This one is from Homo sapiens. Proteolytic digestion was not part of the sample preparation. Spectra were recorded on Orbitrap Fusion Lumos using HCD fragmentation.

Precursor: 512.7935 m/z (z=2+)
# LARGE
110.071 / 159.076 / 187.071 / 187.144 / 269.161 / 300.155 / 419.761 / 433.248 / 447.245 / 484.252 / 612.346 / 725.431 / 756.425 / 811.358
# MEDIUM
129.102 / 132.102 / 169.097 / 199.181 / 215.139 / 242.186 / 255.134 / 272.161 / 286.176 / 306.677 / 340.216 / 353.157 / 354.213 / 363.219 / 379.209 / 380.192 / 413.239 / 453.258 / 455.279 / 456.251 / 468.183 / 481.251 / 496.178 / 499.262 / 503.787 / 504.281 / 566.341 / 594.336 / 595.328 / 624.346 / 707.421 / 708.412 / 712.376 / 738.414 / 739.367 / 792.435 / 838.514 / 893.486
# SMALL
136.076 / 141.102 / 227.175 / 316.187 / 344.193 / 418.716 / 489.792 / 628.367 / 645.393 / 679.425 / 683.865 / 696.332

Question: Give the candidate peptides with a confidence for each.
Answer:
  DALLKSQHI - confident, 99%

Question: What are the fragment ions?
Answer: 110.07 immonium H; 132.10 y1; 159.08 a2; 187.07 b2; 199.18 int LL-CO; 227.18 int LL; 242.19 int LK; 269.16 y2; 272.16 a3; 300.16 b3; 306.68 y5++; 344.19 int KSQ; 353.16 int SQH; 354.21 y6-H2O++; 363.22 y6++; 379.21 y3-H2O; 380.19 y3-NH3; 413.24 b4; 419.76 y7++; 447.25 b8++; 455.28 y8++; 481.25 int KSQH; 484.25 y4; 503.79 p-H2O++; 504.28 p-NH3++; 594.34 y5-H2O; 612.35 y5; 628.37 b6; 707.42 y6-H2O; 725.43 y6; 738.41 b7-H2O; 756.43 b7; 838.51 y7; 893.49 b8

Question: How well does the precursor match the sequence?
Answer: The error is +1.1 ppm relative to the theoretical m/z of 512.7929.

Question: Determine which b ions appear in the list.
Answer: b2, b3, b4, b6, b7 and b8.